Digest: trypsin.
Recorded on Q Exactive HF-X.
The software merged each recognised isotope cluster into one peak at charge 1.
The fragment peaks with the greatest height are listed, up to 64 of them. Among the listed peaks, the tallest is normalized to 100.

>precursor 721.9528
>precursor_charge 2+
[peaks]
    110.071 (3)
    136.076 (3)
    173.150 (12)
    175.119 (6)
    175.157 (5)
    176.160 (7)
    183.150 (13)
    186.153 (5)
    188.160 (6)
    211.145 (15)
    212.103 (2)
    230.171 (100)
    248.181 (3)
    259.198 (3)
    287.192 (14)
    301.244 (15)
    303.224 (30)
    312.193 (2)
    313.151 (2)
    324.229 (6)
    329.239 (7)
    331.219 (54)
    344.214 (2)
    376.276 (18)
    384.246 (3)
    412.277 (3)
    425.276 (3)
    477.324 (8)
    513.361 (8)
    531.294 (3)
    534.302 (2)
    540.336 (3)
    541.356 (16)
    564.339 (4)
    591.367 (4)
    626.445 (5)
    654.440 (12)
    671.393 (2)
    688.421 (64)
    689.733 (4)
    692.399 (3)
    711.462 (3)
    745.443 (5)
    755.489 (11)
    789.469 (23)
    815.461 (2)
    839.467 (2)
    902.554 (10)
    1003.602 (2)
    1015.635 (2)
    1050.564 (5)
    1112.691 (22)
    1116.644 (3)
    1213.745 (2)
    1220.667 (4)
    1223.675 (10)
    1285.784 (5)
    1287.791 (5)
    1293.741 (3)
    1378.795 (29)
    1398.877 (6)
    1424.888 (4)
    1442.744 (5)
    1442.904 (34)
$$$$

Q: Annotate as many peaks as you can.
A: 183.150 -> internal PI-CO; 211.145 -> internal PI; 212.103 -> internal PN; 230.171 -> whole tag; 303.224 -> a1+; 312.193 -> internal ITP; 313.151 -> internal TPN; 324.229 -> internal PII; 331.219 -> b1+; 376.276 -> y1+; 425.276 -> internal PIIT; 477.324 -> y2+; 513.361 -> a3+; 541.356 -> b3+; 591.367 -> y3+; 626.445 -> a4+; 654.440 -> b4+; 671.393 -> y4-NH3+; 688.421 -> y4+; 755.489 -> b5+; 789.469 -> y5+; 902.554 -> y6+; 1015.635 -> y7+; 1112.691 -> y8+; 1442.904 -> parent+

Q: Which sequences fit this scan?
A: [TMT6plex]-TPIITPNTK[TMT6plex]
Probability correct: 99%
Other possibilities: nothing close

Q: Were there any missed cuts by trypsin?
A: Zero.